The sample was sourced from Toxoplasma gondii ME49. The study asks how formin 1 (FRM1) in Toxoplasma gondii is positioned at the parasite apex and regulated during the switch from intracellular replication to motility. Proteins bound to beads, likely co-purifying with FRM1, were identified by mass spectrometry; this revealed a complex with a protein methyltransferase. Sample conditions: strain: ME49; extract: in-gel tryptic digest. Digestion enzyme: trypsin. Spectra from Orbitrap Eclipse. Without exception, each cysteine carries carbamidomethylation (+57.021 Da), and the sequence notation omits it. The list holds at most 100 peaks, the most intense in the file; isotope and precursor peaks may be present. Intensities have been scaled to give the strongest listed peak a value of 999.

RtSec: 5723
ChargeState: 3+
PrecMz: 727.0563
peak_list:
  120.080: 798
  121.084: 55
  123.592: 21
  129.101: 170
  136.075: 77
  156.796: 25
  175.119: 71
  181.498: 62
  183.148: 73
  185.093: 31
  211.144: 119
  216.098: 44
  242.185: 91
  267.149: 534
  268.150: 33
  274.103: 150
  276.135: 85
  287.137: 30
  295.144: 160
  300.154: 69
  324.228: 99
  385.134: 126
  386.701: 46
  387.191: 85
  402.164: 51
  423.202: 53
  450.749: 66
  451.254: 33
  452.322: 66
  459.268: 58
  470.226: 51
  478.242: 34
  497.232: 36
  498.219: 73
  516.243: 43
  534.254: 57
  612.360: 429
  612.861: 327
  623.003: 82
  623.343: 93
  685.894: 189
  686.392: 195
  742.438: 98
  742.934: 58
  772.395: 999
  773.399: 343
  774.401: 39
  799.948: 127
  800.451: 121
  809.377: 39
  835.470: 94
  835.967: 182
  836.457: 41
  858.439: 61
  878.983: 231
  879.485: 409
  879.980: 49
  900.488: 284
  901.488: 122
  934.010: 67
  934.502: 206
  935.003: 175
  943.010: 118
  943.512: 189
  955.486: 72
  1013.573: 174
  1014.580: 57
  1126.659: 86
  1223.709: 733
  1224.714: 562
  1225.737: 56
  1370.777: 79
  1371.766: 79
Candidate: FFQSADLFPLLKPSEAAAAR, 0.99
Chemical formula: C102H155N25O28
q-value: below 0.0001
Source protein: MIF4G-like type 2 domain-containing protein (TGME49_249610, S8G0Q1)
Position in protein: 451-470
Protein's organism: Toxoplasma gondii
Neutral mass: 2178.147 Da
Residues the ladder does not order: P13-E15
Annotation: y1 at 175.119; y5 at 459.268; y8 at 772.395; y8^2 at 386.701; y9 at 900.488; y9^2 at 450.749; y10 at 1013.573; y11 at 1126.659; y12 at 1223.709; y12^2 at 612.360; y13 at 1370.777; y13^2 at 685.894; y14^2 at 742.438; y15^2 at 799.948; y16^2 at 835.470; y17^2 at 878.983; y18^2 at 943.010; b2 at 295.144; b3 at 423.202; b7 at 809.377; y18-H2O^2 at 934.010; y18-NH3^2 at 934.502; a2 at 267.149; internal PL-CO at 183.148; internal PS at 185.093; internal PL at 211.144; internal QS at 216.098; internal LK at 242.185; internal SAD at 274.103; internal FQ at 276.135; internal QSA at 287.137; internal ADL at 300.154; internal PLL at 324.228; internal QSAD at 402.164; internal PLLK at 452.322; Imm-F at 120.080; Imm-F M+1 at 121.084; a2 M+1 at 268.150; y9^2 M+1 at 451.254; y12^2 M+1 at 612.861; y13^2 M+1 at 686.392; y14^2 M+1 at 742.934; y8 M+1 at 773.399; y8 M+2 at 774.401; y15^2 M+1 at 800.451; y16^2 M+1 at 835.967; y17^2 M+1 at 879.485; y17^2 M+2 at 879.980; y9 M+1 at 901.488; y18-NH3^2 M+1 at 935.003; y18^2 M+1 at 943.512; y10 M+1 at 1014.580; y12 M+1 at 1224.714